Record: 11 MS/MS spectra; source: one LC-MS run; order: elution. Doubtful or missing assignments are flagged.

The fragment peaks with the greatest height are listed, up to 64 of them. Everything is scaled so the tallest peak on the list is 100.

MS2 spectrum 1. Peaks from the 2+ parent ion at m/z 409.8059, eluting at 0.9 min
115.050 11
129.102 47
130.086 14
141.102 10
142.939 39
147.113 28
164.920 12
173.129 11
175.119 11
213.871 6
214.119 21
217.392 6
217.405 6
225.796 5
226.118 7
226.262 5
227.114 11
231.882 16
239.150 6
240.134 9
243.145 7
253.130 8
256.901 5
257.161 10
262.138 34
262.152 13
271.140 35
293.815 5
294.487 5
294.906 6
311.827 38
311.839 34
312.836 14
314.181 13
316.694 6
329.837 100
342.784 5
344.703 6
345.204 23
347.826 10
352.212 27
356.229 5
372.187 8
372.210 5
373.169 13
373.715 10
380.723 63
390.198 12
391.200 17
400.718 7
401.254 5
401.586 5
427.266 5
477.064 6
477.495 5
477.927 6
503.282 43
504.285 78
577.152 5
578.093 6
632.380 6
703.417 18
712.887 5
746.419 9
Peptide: none found

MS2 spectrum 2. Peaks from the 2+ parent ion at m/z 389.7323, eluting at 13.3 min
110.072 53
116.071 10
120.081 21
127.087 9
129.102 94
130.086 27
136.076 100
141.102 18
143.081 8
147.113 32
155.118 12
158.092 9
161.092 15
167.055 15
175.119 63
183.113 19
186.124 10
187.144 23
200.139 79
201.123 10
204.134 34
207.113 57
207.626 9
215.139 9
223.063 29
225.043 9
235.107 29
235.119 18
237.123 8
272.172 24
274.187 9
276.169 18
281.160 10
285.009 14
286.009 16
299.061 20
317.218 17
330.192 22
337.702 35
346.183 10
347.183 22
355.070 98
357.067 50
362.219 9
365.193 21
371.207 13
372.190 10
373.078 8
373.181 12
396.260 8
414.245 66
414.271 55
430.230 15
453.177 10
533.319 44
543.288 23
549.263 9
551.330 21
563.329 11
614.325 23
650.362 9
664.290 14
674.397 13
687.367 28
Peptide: NIHPLGK
ID confidence: 0.90
Alternative assignments: none close
Mass error: +0.4 ppm | Organism: Phaffia rhodozyma
Peak assignments:
110.072 53 imm H
116.071 10 none
120.081 21 none
127.087 9 none
129.102 94 y1-H2O+
130.086 27 y1-NH3+
136.076 100 none
141.102 18 none
143.081 8 none
147.113 32 y1+
155.118 12 none
158.092 9 none
161.092 15 none
167.055 15 none
175.119 63 none
183.113 19 none
186.124 10 y2-H2O+
187.144 23 none
200.139 79 a2+
201.123 10 none
204.134 34 y2+
207.113 57 none
207.626 9 none
215.139 9 none
223.063 29 none
225.043 9 none
235.107 29 none
235.119 18 none
237.123 8 none
272.172 24 none
274.187 9 none
276.169 18 y5++
281.160 10 none
285.009 14 none
286.009 16 none
299.061 20 none
317.218 17 y3+
330.192 22 none
337.702 35 none
346.183 10 none
347.183 22 b3-H2O+
355.070 98 none
357.067 50 none
362.219 9 none
365.193 21 b3+
371.207 13 none
372.190 10 none
373.078 8 none
373.181 12 none
396.260 8 y4-H2O+
414.245 66 none
414.271 55 y4+
430.230 15 none
453.177 10 none
533.319 44 none
543.288 23 none
549.263 9 none
551.330 21 y5+
563.329 11 none
614.325 23 none
650.362 9 none
664.290 14 none
674.397 13 none
687.367 28 none

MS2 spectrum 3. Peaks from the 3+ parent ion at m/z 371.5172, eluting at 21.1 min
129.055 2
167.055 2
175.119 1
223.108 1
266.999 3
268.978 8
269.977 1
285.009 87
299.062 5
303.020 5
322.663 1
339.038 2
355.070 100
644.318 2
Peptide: unassigned

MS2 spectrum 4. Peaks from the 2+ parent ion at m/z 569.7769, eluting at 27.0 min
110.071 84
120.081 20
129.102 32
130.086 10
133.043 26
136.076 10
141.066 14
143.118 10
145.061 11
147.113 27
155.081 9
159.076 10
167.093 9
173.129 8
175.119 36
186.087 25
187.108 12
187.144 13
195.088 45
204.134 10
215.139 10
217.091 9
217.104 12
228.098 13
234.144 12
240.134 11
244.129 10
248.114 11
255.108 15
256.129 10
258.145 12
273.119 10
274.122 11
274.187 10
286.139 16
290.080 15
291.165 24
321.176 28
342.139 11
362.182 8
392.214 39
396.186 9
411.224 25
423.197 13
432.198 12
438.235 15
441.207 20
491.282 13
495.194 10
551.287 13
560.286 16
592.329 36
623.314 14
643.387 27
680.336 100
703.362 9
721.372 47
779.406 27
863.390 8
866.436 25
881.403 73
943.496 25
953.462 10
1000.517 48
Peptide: SGLC(cam)ETVASSK
ID confidence: 0.99
Alternative assignments: none close
Mass error: +5.0 ppm | Organism: Phaffia rhodozyma
Peak assignments:
110.071 84 none
120.081 20 none
129.102 32 y1-H2O+
130.086 10 y1-NH3+
133.043 26 imm C(cam)
136.076 10 none
141.066 14 none
143.118 10 none
145.061 11 b2+
147.113 27 y1+
155.081 9 none
159.076 10 none
167.093 9 none
173.129 8 none
175.119 36 none
186.087 25 none
187.108 12 none
187.144 13 none
195.088 45 none
204.134 10 none
215.139 10 none
217.091 9 none
217.104 12 none
228.098 13 none
234.144 12 y2+
240.134 11 b3-H2O+
244.129 10 none
248.114 11 none
255.108 15 none
256.129 10 none
258.145 12 b3+
273.119 10 none
274.122 11 none
274.187 10 none
286.139 16 none
290.080 15 none
291.165 24 none
321.176 28 y3+
342.139 11 none
362.182 8 none
392.214 39 y4+
396.186 9 none
411.224 25 none
423.197 13 none
432.198 12 y8-H2O++
438.235 15 none
441.207 20 y8++
491.282 13 y5+
495.194 10 none
551.287 13 none
560.286 16 none
592.329 36 y6+
623.314 14 none
643.387 27 none
680.336 100 none
703.362 9 y7-H2O+
721.372 47 y7+
779.406 27 none
863.390 8 y8-H2O+
866.436 25 none
881.403 73 y8+
943.496 25 none
953.462 10 none
1000.517 48 none

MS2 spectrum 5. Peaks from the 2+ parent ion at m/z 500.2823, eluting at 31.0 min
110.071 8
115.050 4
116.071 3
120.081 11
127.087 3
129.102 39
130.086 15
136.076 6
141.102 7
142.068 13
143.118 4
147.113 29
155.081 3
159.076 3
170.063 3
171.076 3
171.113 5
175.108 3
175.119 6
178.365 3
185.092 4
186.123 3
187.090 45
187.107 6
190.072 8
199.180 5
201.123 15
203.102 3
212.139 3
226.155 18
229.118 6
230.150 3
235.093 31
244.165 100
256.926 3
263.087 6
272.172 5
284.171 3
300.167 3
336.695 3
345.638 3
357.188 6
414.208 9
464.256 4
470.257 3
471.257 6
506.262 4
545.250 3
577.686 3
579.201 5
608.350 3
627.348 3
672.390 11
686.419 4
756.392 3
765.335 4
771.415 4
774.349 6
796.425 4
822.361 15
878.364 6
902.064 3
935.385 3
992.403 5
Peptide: DLK(gg)REPK
ID confidence: 0.75
Alternative assignments: none close
Peak assignments:
110.071 8 none
115.050 4 none
116.071 3 none
120.081 11 none
127.087 3 none
129.102 39 y1-H2O+
130.086 15 y1-NH3+
136.076 6 none
141.102 7 none
142.068 13 none
143.118 4 none
147.113 29 y1+
155.081 3 none
159.076 3 none
170.063 3 none
171.076 3 none
171.113 5 none
175.108 3 none
175.119 6 none
178.365 3 none
185.092 4 none
186.123 3 none
187.090 45 none
187.107 6 none
190.072 8 none
199.180 5 none
201.123 15 a2+
203.102 3 none
212.139 3 none
226.155 18 y2-H2O+
229.118 6 b2+
230.150 3 none
235.093 31 none
244.165 100 y2+
256.926 3 none
263.087 6 none
272.172 5 none
284.171 3 none
300.167 3 none
336.695 3 none
345.638 3 none
357.188 6 none
414.208 9 none
464.256 4 none
470.257 3 none
471.257 6 b3+
506.262 4 none
545.250 3 none
577.686 3 none
579.201 5 none
608.350 3 none
627.348 3 none
672.390 11 none
686.419 4 none
756.392 3 b5+
765.335 4 none
771.415 4 none
774.349 6 none
796.425 4 none
822.361 15 none
878.364 6 none
902.064 3 none
935.385 3 none
992.403 5 none

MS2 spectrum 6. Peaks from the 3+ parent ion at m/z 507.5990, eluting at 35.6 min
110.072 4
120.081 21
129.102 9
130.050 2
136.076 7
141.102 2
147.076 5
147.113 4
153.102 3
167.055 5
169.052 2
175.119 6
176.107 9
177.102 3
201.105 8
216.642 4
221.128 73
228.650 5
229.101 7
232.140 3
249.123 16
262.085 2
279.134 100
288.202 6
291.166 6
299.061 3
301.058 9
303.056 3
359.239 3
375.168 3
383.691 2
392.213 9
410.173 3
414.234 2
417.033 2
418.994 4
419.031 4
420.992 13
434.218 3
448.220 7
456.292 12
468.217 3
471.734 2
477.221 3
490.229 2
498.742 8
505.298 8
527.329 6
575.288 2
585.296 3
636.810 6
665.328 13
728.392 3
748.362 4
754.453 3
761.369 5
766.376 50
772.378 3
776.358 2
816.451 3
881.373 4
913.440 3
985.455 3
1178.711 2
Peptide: SSPHSSSPGGLAPALR
ID confidence: 0.90
Alternative assignments: none close
Mass error: +0.6 ppm | Organism: Phaffia rhodozyma
Peak assignments:
110.072 4 imm H
120.081 21 none
129.102 9 none
130.050 2 none
136.076 7 none
141.102 2 none
147.076 5 a2+
147.113 4 none
153.102 3 none
167.055 5 none
169.052 2 none
175.119 6 y1+
176.107 9 none
177.102 3 none
201.105 8 none
216.642 4 none
221.128 73 none
228.650 5 y4++
229.101 7 none
232.140 3 none
249.123 16 none
262.085 2 none
279.134 100 none
288.202 6 y2+
291.166 6 none
299.061 3 none
301.058 9 none
303.056 3 none
359.239 3 y3+
375.168 3 none
383.691 2 none
392.213 9 none
410.173 3 none
414.234 2 none
417.033 2 none
418.994 4 none
419.031 4 none
420.992 13 none
434.218 3 none
448.220 7 none
456.292 12 y4+
468.217 3 none
471.734 2 none
477.221 3 none
490.229 2 none
498.742 8 none
505.298 8 none
527.329 6 y5+
575.288 2 none
585.296 3 none
636.810 6 none
665.328 13 none
728.392 3 none
748.362 4 none
754.453 3 y8+
761.369 5 none
766.376 50 none
772.378 3 none
776.358 2 none
816.451 3 none
881.373 4 b10+
913.440 3 none
985.455 3 none
1178.711 2 none
Apparently also in the isolation window: TFTC(cam)LTGSK (2+), giving y1+ 147.113, b2+ 249.123, y3+ 291.166, y4+ 392.213, y5+ 505.298, y6+ 665.328, y7+ 766.376, y8+ 913.440

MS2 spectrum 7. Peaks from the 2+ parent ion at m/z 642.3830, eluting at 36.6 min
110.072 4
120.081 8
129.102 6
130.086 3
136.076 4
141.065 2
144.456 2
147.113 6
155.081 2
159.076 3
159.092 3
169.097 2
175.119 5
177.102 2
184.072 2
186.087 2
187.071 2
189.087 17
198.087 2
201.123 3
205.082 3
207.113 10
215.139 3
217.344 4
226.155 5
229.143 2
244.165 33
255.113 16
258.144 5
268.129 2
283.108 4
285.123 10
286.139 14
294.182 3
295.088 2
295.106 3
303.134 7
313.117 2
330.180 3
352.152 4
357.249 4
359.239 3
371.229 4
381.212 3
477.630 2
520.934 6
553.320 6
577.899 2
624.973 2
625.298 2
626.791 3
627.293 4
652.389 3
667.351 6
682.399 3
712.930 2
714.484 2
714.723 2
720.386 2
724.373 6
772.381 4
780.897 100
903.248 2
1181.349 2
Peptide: unassigned

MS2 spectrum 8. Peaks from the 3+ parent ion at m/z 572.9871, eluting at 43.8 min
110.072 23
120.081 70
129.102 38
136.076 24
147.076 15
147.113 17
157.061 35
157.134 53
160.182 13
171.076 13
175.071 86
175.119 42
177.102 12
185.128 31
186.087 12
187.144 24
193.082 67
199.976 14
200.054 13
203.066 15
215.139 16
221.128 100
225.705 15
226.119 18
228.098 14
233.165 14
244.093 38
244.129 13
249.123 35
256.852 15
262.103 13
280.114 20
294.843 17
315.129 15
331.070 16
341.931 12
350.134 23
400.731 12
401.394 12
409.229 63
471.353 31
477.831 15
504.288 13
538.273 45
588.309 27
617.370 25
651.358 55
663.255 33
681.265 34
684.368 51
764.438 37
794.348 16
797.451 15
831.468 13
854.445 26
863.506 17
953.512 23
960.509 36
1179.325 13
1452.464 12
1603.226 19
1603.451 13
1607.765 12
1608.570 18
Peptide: AGVGAK(gg)GGAAVILEPHR
ID confidence: 0.90
Alternative assignments: none close
Mass error: -2.1 ppm | Organism: Phaffia rhodozyma
Peak assignments:
110.072 23 imm H
120.081 70 none
129.102 38 none
136.076 24 none
147.076 15 none
147.113 17 none
157.061 35 none
157.134 53 none
160.182 13 none
171.076 13 none
175.071 86 none
175.119 42 y1+
177.102 12 none
185.128 31 none
186.087 12 none
187.144 24 none
193.082 67 none
199.976 14 none
200.054 13 none
203.066 15 none
215.139 16 none
221.128 100 none
225.705 15 none
226.119 18 none
228.098 14 none
233.165 14 none
244.093 38 none
244.129 13 none
249.123 35 none
256.852 15 none
262.103 13 none
280.114 20 none
294.843 17 none
315.129 15 none
331.070 16 none
341.931 12 none
350.134 23 none
400.731 12 none
401.394 12 none
409.229 63 y3+
471.353 31 none
477.831 15 none
504.288 13 none
538.273 45 y4+
588.309 27 none
617.370 25 none
651.358 55 y5+
663.255 33 none
681.265 34 none
684.368 51 none
764.438 37 y6+
794.348 16 none
797.451 15 none
831.468 13 none
854.445 26 b10+
863.506 17 y7+
953.512 23 b11+
960.509 36 none
1179.325 13 none
1452.464 12 none
1603.226 19 none
1603.451 13 none
1607.765 12 none
1608.570 18 none

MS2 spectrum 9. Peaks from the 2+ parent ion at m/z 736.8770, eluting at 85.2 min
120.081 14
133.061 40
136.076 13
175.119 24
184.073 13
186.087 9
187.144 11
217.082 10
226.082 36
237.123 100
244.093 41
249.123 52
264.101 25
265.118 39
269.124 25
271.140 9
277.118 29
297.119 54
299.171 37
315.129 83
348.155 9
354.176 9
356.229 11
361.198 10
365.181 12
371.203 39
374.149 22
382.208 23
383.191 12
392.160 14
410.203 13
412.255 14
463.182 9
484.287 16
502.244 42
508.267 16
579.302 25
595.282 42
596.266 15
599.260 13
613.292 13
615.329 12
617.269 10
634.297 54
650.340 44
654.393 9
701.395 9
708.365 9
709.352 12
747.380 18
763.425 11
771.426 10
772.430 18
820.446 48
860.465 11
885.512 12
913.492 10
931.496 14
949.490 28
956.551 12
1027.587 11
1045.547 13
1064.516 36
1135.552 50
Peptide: ENAINALIK(gg)QMN
ID confidence: 0.99
Alternative assignments: none close
Mass error: -4.0 ppm | Organism: Phaffia rhodozyma
Peak assignments:
120.081 14 none
133.061 40 y1+
136.076 13 none
175.119 24 none
184.073 13 none
186.087 9 none
187.144 11 none
217.082 10 none
226.082 36 b2-H2O+
237.123 100 none
244.093 41 b2+
249.123 52 none
264.101 25 y2+
265.118 39 none
269.124 25 none
271.140 9 none
277.118 29 none
297.119 54 b3-H2O+
299.171 37 NAI internal
315.129 83 b3+
348.155 9 none
354.176 9 none
356.229 11 none
361.198 10 none
365.181 12 none
371.203 39 none
374.149 22 y3-H2O+
382.208 23 none
383.191 12 none
392.160 14 y3+
410.203 13 b4-H2O+
412.255 14 INAL internal
463.182 9 none
484.287 16 IK(gg)Q internal
502.244 42 K(gg)QM internal
508.267 16 none
579.302 25 none
595.282 42 b6-H2O+
596.266 15 b6-NH3+
599.260 13 none
613.292 13 b6+
615.329 12 IK(gg)QM internal
617.269 10 y4-NH3+
634.297 54 y4+
650.340 44 none
654.393 9 none
701.395 9 none
708.365 9 b7-H2O+
709.352 12 b7-NH3+
747.380 18 y5+
763.425 11 none
771.426 10 none
772.430 18 none
820.446 48 none
860.465 11 y6+
885.512 12 none
913.492 10 none
931.496 14 y7+
949.490 28 none
956.551 12 none
1027.587 11 none
1045.547 13 y8+
1064.516 36 none
1135.552 50 none

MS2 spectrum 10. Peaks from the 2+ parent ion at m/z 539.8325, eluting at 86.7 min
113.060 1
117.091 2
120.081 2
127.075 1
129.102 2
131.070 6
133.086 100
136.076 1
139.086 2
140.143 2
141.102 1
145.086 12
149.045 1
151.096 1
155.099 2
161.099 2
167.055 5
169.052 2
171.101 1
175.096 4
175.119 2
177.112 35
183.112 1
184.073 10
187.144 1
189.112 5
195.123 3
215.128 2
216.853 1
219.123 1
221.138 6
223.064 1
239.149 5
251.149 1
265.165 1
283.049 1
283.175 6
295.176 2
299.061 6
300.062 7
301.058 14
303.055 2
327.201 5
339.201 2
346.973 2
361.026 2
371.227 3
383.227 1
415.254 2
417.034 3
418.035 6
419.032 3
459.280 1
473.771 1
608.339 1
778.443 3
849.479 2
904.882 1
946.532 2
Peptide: none found

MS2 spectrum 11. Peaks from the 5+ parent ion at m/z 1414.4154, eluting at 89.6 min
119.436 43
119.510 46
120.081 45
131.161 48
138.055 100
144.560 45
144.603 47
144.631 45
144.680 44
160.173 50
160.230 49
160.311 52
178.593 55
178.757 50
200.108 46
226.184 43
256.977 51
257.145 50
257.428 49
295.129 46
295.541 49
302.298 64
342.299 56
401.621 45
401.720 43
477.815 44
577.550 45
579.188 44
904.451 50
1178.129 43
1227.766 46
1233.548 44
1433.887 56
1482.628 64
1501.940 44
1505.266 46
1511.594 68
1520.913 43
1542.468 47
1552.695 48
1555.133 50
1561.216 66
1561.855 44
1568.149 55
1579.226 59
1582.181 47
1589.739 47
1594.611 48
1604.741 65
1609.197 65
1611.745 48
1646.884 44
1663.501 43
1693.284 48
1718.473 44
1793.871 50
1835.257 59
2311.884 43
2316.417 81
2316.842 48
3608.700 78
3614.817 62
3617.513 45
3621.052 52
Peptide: unidentified

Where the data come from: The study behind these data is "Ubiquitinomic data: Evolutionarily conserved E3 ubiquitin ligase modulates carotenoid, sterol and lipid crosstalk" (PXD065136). This sample is of Phaffia rhodozyma origin. Sample conditions: strain: CBS 6938; material: cells; time: 12 h culture; extract: K-ε-GG ubiquitin remnant peptide enrichment. Enzyme used for proteolysis: trypsin. Acquisition details: instrument Q Exactive HF-X, fragmentation HCD.